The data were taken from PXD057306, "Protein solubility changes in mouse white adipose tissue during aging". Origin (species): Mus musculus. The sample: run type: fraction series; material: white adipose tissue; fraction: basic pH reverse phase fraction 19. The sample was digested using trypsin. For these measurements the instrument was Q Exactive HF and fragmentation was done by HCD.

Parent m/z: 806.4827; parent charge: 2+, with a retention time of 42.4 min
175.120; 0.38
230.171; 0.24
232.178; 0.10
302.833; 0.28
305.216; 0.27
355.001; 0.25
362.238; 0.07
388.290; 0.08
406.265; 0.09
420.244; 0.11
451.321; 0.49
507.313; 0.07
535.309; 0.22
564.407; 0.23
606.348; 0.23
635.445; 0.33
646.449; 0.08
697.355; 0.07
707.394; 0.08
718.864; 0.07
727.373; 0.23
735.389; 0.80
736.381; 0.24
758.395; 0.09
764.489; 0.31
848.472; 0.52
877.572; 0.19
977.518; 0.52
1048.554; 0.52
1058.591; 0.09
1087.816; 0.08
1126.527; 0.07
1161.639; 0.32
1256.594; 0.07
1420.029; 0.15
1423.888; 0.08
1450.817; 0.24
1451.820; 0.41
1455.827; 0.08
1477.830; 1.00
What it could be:
1. (+304.21)-TEAELEALK(+304.21) (very strong)
Monoisotopic mass: 1610.9376 Da; Precursor mass error: +8.2 ppm; Share of listed intensity explained: 53%; Backbone bonds with an ion: 8 of 8; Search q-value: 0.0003; Taxon: Mus musculus; Precursor neutral mass: 1610.951 Da; Stretches of unproven order: none
Ions assigned: intact tag (305.216); b1 (406.265); y1 (451.321); a2 (507.313); b2 (535.309); y2 (564.407); b3 (606.348); y3 (635.445); a4 (707.394); b4 (735.389); y4 (764.489); b5 (848.472); y5 (877.572); b6 (977.518); b7 (1048.554); b8 (1161.639)